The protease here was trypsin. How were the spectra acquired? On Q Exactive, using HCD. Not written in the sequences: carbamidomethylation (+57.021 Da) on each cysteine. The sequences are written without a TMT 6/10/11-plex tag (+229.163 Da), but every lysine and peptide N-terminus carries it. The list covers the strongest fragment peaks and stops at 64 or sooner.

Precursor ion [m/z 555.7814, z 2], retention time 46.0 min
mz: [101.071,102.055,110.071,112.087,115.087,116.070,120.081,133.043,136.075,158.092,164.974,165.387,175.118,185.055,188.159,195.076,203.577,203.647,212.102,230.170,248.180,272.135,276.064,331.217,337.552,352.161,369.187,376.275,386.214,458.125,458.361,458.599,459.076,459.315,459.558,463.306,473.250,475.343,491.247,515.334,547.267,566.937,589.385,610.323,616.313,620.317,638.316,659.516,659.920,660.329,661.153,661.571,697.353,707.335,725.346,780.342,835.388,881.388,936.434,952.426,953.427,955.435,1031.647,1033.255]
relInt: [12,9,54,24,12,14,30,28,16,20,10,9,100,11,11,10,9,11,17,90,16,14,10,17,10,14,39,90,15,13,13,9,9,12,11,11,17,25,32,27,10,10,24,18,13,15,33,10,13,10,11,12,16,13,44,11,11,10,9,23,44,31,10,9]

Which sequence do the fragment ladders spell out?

The precursor at m/z 555.7814, charge 2+, has a neutral mass of 1109.548 Da.

The y ions, taken from the C-terminus, build up from water plus a proton (19.018):
y1 175.118: +156.100 = R
y3 386.214: +211.096 = tentatively N + P, order unknown
y4 473.250: +87.036 = S
y5 620.317: +147.067 = F
y6 780.342: +160.025 = C(+57.02)
The gap from the last y ion to the whole peptide (MH+) is 330.21, which corresponds to T with the terminal +229.16

The b series goes from the N-terminus, and its starting value is a proton (1.007):
b1 331.217: +330.210 = T with the terminal +229.16
b2 491.247: +160.030 = C(+57.02)
b3 638.316: +147.069 = F
b4 725.346: +87.030 = S
b6 936.434: +211.088 = tentatively N + P, order unknown
Final b -> MH+ less water: 156.11 = R

These singly charged ions give only part of the sequence: TCFS[211.088]R.

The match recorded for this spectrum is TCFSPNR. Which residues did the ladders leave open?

211.088 Da is PN, whose residues add up to 211.096.
The whole peptide comes to 1109.549 Da, against 1109.548 measured.

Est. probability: 0.99
Assignments:
175.118: y1
230.170: cleaved tag
725.346: b4
369.187: y3-NH3
638.316: b3
491.247: b2
120.081: imm F
133.043: imm C(cam)
112.087: imm R-NH3
158.092: y1-NH3
610.323: a3
331.217: b1
473.250: y4
697.353: a4
386.214: y3
620.317: y5
272.135: y2-NH3
707.335: b4-H2O
780.342: y6
547.267: prec-NH3^2
936.434: b6